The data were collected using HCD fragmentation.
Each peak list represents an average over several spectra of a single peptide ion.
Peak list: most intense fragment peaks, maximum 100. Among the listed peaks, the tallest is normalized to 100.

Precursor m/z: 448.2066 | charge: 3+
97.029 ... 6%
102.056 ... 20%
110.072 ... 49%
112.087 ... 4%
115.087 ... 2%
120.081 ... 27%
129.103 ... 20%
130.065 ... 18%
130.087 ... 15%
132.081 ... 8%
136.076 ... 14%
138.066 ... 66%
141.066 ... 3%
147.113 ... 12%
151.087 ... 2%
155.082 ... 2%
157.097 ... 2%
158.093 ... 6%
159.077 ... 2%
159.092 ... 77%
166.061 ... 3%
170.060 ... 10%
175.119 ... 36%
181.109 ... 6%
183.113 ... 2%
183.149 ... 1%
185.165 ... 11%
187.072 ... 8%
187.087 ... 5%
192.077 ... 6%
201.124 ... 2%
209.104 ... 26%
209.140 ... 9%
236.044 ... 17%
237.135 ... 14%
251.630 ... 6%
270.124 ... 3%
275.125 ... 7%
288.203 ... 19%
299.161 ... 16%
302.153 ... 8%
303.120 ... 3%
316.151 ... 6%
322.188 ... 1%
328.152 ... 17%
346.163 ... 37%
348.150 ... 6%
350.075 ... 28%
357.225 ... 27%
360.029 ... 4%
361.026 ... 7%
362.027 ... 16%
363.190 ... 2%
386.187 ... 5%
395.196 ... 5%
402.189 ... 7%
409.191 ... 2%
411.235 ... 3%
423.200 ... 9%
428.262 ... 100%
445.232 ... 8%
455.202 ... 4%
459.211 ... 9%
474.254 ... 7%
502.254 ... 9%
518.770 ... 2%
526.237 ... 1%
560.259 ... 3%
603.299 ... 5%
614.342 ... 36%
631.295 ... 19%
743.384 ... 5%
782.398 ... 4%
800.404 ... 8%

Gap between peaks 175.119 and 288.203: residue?
The distance between the peaks is 113.084, which fits the residue mass of leucine or isoleucine (L/I), 113.084.

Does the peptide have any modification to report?
The answer is yes: phosphorylation on S9.

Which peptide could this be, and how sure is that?
AHHVGEWAS[Phospho]LR, confident, 99%

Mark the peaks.
175.12 is y1, 288.20 is y2, 455.20 is y3, 526.24 is y4, 209.10 is b2, 346.16 is b3, 445.23 is b4, 502.25 is b5, 251.63 is b5++, 631.30 is b6, 316.15 is b6++, 409.19 is b7++, 158.09 is y1-NH3, 357.23 is y3-H3PO4, 428.26 is y4-H3PO4, 614.34 is y5-H3PO4, 348.15 is y5-NH3++, 743.38 is y6-H3PO4, 800.40 is y7-H3PO4, 518.77 is y9-H3PO4++, 328.15 is b3-H2O, 181.11 is a2, 474.25 is a5, 603.30 is a6, 129.10 is int. VG-CO, 157.10 is int. VG, 159.08 is int. GE-CO, 187.07 is int. GE, 209.14 is int. HV-CO, 237.14 is int. HV, 275.13 is int. HH, 423.20 is int. HVGE, 102.06 is imm E, 110.07 is imm H, 112.09 is imm R-NH3, 159.09 is imm W

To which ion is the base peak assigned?
The m/z 428.262 peak is y4-H3PO4, meaning the last 4 residues (ASLR), charge 1+ after loss of phosphoric acid.

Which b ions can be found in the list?
b2, b3, b4, b5, b6 and b7.

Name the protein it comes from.
Uncharacterized protein YccJ (yccJ, P0AB14), residues 8 to 18.